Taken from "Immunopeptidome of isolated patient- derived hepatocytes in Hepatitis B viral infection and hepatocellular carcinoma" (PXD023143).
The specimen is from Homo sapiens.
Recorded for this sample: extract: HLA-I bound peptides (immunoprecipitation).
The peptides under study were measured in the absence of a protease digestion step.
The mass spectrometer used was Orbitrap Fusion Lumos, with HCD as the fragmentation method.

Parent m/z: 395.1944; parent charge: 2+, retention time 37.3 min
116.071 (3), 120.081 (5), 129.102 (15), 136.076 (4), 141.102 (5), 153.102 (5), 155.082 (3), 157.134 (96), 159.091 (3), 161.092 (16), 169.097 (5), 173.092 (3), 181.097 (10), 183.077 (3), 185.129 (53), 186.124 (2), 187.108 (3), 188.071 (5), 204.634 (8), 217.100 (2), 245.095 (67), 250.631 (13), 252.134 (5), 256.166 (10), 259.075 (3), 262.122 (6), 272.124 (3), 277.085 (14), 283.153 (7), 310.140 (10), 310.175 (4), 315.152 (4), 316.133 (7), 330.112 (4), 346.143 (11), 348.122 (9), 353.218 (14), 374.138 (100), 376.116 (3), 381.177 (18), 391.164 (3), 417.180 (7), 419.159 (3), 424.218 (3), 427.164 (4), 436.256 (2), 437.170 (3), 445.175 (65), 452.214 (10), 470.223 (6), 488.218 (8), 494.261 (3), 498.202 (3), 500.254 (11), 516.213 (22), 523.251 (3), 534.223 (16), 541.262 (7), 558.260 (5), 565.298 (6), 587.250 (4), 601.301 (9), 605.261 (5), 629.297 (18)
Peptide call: ALAPM[Oxidation]EAA
Est. probability: 99%
Close rivals: none
Modifications: oxidation on M5
Molecular formula: C33H56N8O12S
Error: +0.5 ppm
Intensity explained: 62%
Protein: Solute carrier family 25 member 3 (SLC25A3, Q00325)
Taxon: Homo sapiens
Observed mass: 788.374 Da
Order not fixed by the main ion series: A1-L2
Annotation:
a2: 157.134
y2: 161.092
b2: 185.129
b3: 256.166
y3-H2O: 272.124
internal-APM[Oxidation]: 316.133
internal-M[Oxidation]EA-H2O: 330.112
internal-M[Oxidation]EA: 348.122
b4: 353.218
internal-PM[Oxidation]E: 374.138
y4-H2O: 419.159
b5-CH4SO: 436.256
y4: 437.170
internal-APM[Oxidation]E: 445.175
y5-CH4SO: 470.223
b5: 500.254
y5-H2O: 516.213
y5: 534.223
y6-CH4SO: 541.262
b6-CH4SO: 565.298
y6-H2O: 587.250
a6: 601.301
y6: 605.261
b6: 629.297